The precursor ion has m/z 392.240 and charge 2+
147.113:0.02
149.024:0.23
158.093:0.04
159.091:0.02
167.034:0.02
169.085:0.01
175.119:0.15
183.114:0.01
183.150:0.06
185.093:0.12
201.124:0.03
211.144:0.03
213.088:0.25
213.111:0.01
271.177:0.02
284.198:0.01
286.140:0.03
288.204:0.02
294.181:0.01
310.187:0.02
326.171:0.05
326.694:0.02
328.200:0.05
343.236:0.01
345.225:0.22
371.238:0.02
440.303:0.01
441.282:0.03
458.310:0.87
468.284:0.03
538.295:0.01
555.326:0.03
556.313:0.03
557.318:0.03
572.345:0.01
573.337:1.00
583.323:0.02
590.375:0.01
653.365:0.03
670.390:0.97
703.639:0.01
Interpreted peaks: y1 (175.119), y2 (288.204), y3 (345.225), y4 (458.310), y5 (573.337), y6 (670.390), b2 (211.144), b3 (326.171), y1-NH3 (158.093), y2-NH3 (271.177), y3-NH3 (328.200), y4-NH3 (441.282), y5-H2O (555.326), y5-NH3 (556.313), y6-NH3 (653.365), y6-H2O++ (326.694), a2 (183.150), int. PD-CO (185.093), int. PD (213.088), int. LGL (284.198), int. DLG (286.140)
Peptide call: LPDLGLR, near certain
PTMs: none
Protein: Pyruvate carboxylase, mitochondrial (PC, P11498)
Protein positions: 357-363
Taxon: Homo sapiens
Termini: one end was not made by the enzyme
Order taken from the database: none

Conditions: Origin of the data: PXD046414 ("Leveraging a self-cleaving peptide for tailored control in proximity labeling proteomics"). organism=Homo sapiens. Sample conditions: material: cells; extract: streptavidin pull-down of biotinylated proteins. The peptides result from digestion with trypsin. The instrument in this experiment was Q Exactive HF. Multiply charged fragments may be listed at their singly charged m/z, since the data were charge-deconvoluted.